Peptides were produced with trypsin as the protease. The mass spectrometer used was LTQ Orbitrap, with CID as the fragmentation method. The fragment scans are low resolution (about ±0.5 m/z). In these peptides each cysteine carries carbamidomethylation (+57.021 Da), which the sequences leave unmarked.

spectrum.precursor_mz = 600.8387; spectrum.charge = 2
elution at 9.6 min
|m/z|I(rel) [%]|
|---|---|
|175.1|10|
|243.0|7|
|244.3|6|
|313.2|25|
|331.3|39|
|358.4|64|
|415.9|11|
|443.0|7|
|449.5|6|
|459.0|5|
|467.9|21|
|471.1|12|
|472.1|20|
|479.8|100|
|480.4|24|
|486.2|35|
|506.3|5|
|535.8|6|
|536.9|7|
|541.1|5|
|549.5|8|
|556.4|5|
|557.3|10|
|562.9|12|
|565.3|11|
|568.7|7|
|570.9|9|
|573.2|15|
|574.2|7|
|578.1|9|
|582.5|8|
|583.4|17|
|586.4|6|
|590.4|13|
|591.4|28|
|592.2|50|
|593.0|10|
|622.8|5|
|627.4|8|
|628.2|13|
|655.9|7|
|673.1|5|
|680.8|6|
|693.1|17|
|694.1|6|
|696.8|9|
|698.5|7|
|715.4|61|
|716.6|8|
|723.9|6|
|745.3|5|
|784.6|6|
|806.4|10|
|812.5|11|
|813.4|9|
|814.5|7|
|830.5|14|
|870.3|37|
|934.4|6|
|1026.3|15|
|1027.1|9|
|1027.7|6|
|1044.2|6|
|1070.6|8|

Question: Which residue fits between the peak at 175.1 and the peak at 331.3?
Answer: Gap 156.2: arginine (R), residue mass 156.1.

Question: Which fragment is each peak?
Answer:
ion	m/z
y1	175.1
b2	243.0
y2-H2O	313.2
y2	331.3
y6^2+	358.4
y7^2+	415.9
y8^2+	479.8
b4	486.2
y4-NH3	556.4
b5	557.3
y4	573.2
y4 iso1	574.2
precursor-H2O^2+	592.2
b6	628.2
y6	715.4
y7	830.5
b8	870.3
b9	1026.3
y9-NH3	1070.6

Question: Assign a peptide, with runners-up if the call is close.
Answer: IEKDAALERR
Match probability: 99%

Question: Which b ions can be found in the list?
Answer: b2, b4, b5, b6, b8 and b9.

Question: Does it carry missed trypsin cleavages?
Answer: Missed after K3 and R9; count 2.